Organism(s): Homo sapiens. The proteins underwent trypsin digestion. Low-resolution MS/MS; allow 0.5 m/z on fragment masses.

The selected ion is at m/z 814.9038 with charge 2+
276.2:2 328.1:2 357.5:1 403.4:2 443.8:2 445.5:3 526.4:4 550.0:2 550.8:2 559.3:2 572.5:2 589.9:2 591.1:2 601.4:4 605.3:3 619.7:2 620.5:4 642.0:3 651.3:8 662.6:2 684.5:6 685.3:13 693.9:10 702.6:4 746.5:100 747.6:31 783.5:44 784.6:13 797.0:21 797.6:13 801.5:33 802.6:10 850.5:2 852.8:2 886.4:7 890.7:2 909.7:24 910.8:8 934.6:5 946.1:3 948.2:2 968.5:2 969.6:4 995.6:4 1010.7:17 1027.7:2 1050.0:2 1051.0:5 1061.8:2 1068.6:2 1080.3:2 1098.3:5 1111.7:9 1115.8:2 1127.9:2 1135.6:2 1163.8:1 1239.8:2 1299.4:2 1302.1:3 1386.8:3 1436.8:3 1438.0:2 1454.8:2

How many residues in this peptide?
The peptide is 13 residues long.

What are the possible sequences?
EIFQTTVPYM[Oxidation]VER
Chance of being right: 0.99
Runners-up: nothing close

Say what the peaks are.
403.4 y3 +VER, 909.7 y7, 1010.7 y8 +T, 1111.7 y9 +T, 1239.8 y10 +Q, 620.5 y10^2, 1386.8 y11 +F, 693.9 y11^2, 1454.8 b12, 685.3 y11-18^2, 601.4 b5-18, 702.6 b6-18, 801.5 b7-18, 1061.8 b9-18, 1436.8 b12-18, 910.8 y7 M+1, 1438.0 b12-18 M+1

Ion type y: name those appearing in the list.
y3, y7, y8, y9, y10 and y11.